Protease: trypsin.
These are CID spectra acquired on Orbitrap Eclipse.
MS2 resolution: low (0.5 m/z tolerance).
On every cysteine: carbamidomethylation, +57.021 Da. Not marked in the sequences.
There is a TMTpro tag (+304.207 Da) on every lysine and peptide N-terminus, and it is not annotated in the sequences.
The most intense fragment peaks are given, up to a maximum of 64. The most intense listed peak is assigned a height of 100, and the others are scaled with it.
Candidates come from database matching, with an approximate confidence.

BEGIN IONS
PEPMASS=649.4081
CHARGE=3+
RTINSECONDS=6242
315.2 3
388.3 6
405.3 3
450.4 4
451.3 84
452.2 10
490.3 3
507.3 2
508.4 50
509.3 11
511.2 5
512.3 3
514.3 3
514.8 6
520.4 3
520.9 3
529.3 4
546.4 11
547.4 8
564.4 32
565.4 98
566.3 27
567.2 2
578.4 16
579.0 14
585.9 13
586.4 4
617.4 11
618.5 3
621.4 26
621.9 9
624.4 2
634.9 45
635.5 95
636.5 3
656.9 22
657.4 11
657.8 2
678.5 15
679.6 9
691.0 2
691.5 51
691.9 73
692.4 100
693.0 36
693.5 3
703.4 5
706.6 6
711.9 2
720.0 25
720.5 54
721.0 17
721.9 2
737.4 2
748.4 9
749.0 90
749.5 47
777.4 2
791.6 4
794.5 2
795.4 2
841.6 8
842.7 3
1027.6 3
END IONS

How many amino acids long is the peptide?
A total of 13 residues.

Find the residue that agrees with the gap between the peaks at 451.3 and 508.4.
Difference 57.1, in line with glycine (G) (residue mass 57.0).

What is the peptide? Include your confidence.
ALGVPVWQLLGGK
Probability correct: 0.99
Other candidates: none

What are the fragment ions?
y1 451.3
y1 iso1 452.2
y2-18 490.3
y2 508.4
y2 iso1 509.3
b7(2+) 514.3
b3 546.4
y3 565.4
y3 iso1 566.3
b8(2+) 578.4
a4 617.4
b9(2+) 634.9
y4 678.5
y4 iso1 679.6
b10(2+) 691.5
b11(2+) 720.0
b12(2+) 748.4
y5 791.6
b6 841.6
b6 iso1 842.7
b7 1027.6

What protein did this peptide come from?
Gluconate dehydratase (KY5_6807c, A0A291QK64), residues 101 to 113; number of other genes with the same peptide: 1.

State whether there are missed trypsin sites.
Missed sites: 0.